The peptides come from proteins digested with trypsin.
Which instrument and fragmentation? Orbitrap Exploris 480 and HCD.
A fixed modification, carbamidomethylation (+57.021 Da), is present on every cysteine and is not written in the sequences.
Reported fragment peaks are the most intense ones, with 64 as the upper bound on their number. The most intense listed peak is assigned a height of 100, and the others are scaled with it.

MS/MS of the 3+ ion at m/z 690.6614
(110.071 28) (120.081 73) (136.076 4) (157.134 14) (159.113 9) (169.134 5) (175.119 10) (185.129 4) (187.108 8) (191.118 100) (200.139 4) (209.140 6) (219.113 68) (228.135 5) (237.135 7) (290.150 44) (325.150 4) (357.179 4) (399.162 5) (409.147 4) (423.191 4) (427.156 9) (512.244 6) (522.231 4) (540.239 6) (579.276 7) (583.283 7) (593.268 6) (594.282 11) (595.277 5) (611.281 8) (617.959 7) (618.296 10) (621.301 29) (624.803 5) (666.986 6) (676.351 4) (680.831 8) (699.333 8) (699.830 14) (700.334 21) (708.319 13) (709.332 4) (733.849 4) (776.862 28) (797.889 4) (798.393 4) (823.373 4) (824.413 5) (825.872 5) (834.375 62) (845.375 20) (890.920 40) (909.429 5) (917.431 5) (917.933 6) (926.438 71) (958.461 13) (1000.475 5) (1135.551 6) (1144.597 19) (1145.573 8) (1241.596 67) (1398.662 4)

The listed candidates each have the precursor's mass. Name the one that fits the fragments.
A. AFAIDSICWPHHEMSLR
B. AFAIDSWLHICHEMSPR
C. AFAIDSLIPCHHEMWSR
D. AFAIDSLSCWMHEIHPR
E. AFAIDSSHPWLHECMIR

E
b and y ions that find a matching peak: 8 for A, 7 for B, 11 for C, 7 for D and 14 for E.

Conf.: 0.99
Peak identities: 110.071 [imm(H)], 120.081 [imm(F)], 157.134 [AI-CO internal], 175.119 [y1], 185.129 [AI internal], 191.118 [a2], 219.113 [b2], 290.150 [b3], 423.191 [y6++], 427.156 [DSSH internal], 579.276 [y4], 594.282 [y14+++], 617.959 [y15+++], 618.296 [y15+++ isotope], 621.301 [y9++], 666.986 [y16+++], 680.831 [y10-H2O++], 708.319 [y5], 776.862 [y12++], 834.375 [y13++], 845.375 [y6], 890.920 [y14++], 917.431 [y15-H2O++], 917.933 [y15-H2O++ isotope], 926.438 [b9], 958.461 [y7], 1241.596 [y9]